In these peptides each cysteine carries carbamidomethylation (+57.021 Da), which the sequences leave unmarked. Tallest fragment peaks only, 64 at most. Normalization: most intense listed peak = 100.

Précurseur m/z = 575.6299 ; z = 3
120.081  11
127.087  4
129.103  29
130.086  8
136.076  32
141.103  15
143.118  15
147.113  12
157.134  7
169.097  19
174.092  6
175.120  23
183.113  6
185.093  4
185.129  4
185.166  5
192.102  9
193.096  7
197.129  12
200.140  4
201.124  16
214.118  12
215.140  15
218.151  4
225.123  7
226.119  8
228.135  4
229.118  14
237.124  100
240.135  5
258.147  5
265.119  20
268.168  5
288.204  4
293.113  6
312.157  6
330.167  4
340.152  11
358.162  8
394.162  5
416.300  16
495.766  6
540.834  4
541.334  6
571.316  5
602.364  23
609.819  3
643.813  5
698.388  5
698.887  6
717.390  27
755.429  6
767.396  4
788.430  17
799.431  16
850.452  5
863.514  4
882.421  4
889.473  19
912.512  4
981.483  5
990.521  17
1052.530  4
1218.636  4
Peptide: TYEIDLTTAN(+0.98)ADKLR
Confidence in the match: near certain
Alternative assignments: n/a
Formula: C74H121N19O28
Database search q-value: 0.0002
Protein: Lsr2 family protein (OGH68_20570, A0ABY6IBP0)
Residues: 30-44
Interpreted peaks: 136.076 [Imm-Y]; 175.120 [y(1)+]; 197.129 [internal LT-H2O]; 200.140 [y(3)-NH3++]; 201.124 [internal ID-CO]; 215.140 [internal LT]; 229.118 [internal ID]; 237.124 [a(2)+]; 265.119 [b(2)+]; 288.204 [y(2)+]; 293.113 [internal YE]; 312.157 [internal DLT-H2O]; 330.167 [internal DLT]; 340.152 [internal EID-H2O]; 358.162 [internal EID]; 394.162 [b(3)+]; 416.300 [y(3)+]; 495.766 [y(9)++]; 602.364 [y(5)+]; 609.819 [y(11)++]; 717.390 [y(6)+]; 788.430 [y(7)+]; 889.473 [y(8)+]; 990.521 [y(9)+]; 1218.636 [y(11)+]

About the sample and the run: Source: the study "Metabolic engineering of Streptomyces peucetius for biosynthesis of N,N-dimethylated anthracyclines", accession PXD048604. Species of origin: Streptomyces peucetius subsp. caesius. Enzyme: trypsin. The spectra come from Q Exactive HF, and fragmentation was by HCD.